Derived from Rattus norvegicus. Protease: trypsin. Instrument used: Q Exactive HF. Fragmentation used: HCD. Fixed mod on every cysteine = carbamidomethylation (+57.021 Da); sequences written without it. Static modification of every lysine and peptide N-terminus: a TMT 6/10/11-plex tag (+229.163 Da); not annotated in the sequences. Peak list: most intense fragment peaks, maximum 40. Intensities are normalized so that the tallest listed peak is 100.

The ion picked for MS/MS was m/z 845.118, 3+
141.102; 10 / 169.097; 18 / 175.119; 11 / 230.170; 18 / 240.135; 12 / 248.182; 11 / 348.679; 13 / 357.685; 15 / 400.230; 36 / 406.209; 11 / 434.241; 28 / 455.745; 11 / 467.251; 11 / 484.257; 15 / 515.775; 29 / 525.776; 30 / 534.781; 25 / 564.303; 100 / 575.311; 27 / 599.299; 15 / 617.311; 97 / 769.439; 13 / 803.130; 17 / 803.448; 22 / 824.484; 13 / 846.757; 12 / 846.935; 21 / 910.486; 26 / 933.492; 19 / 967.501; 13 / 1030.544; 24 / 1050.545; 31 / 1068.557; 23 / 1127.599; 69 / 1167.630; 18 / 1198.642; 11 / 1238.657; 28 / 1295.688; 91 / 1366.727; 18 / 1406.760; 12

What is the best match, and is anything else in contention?
  GDGGTPPVGTVAPAPPPLAHDAPGR [confident, 99%]

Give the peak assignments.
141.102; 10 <AP-CO internal> / 169.097; 18 <AP internal> / 175.119; 11 <y1> / 230.170; 18 <whole tag> / 240.135; 12 <APA internal> / 248.182; 11 <unassigned> / 348.679; 13 <unassigned> / 357.685; 15 <unassigned> / 400.230; 36 <y4> / 406.209; 11 <unassigned> / 434.241; 28 <unassigned> / 455.745; 11 <unassigned> / 467.251; 11 <y9++> / 484.257; 15 <unassigned> / 515.775; 29 <y10++> / 525.776; 30 <unassigned> / 534.781; 25 <unassigned> / 564.303; 100 <y11++> / 575.311; 27 <unassigned> / 599.299; 15 <b5-H2O> / 617.311; 97 <b5> / 769.439; 13 <unassigned> / 803.130; 17 <unassigned> / 803.448; 22 <unassigned> / 824.484; 13 <unassigned> / 846.757; 12 <unassigned> / 846.935; 21 <unassigned> / 910.486; 26 <b8> / 933.492; 19 <y9> / 967.501; 13 <b9> / 1030.544; 24 <y10> / 1050.545; 31 <b10-H2O> / 1068.557; 23 <b10> / 1127.599; 69 <y11> / 1167.630; 18 <b11> / 1198.642; 11 <y12> / 1238.657; 28 <b12> / 1295.688; 91 <y13> / 1366.727; 18 <y14> / 1406.760; 12 <b14>

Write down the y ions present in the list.
y1, y4, y9, y10, y11, y12, y13 and y14.

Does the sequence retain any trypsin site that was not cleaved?
No missed cleavages.

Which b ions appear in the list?
b5, b8, b9, b10, b11, b12 and b14.

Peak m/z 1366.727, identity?
What appears at m/z 1366.727 is y14, namely the last 14 residues (APAPPPLAHDAPGR), charge 1+.